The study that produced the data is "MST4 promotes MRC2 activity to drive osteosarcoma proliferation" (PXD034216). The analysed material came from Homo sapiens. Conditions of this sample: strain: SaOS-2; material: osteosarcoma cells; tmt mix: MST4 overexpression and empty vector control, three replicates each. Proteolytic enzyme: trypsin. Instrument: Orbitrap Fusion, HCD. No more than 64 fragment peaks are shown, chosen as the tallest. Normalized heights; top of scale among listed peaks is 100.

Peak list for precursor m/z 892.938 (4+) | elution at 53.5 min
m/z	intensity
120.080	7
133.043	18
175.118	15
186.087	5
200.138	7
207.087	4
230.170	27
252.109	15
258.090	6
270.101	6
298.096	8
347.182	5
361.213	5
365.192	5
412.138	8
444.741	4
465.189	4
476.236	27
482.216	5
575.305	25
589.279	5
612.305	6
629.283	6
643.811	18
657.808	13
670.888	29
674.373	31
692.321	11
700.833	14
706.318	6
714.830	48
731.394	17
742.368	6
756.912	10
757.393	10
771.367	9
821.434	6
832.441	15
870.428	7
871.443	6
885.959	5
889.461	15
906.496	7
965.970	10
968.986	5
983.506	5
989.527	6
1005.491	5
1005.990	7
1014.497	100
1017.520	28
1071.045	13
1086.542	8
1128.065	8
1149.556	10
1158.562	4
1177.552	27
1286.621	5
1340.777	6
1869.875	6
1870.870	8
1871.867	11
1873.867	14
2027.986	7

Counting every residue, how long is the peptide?
26 residues in total.

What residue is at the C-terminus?
R, that is, arginine.

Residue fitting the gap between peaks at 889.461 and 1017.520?
Observed 128.059, residue mass 128.059, matched to glutamine (Q).

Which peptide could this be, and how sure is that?
(tmt)-MDVVGTGQC(cam)HNIPC(cam)EEGDK(tmt)LQLFC(cam)FR (prob. 99%)

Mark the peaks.
y1	175.118
y3	482.216
y4	629.283
y5	742.368
y6	870.428
y7	983.506
y8	1340.777
y8 2+	670.888
y10 2+	756.912
y11 2+	821.434
y12 2+	885.959
y13 2+	965.970
y14	2027.986
y14 2+	1014.497
y15 2+	1071.045
y16 2+	1128.065
b1	361.213
b2	476.236
b3	575.305
b4	674.373
b5	731.394
b6	832.441
b7	889.461
b8	1017.520
b9	1177.552
b10 2+	657.808
b11 2+	714.830
b12 2+	771.367
y3-NH3	465.189
y14-H2O 2+	1005.491
y14-NH3 2+	1005.990
b11-NH3 2+	706.318
a8	989.527
a9	1149.556
int GQ	186.087
int HN	252.109
int PC(cam)	258.090
int C(cam)H-CO	270.101
int C(cam)H	298.096
int HNI	365.192
int C(cam)HN	412.138
imm F	120.080
imm C(cam)	133.043
tag ion	230.170

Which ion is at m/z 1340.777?
The signal at m/z 1340.777 is annotated y8: the last 8 residues (KLQLFCFR), charge 1+.

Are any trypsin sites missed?
Missed cleavage count: 1; located after K19.

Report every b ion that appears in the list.
b1, b2, b3, b4, b5, b6, b7, b8, b9, b10, b11 and b12.

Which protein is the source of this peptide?
Gamma-interferon-inducible protein 16 (IFI16, Q16666), residues 343 to 368.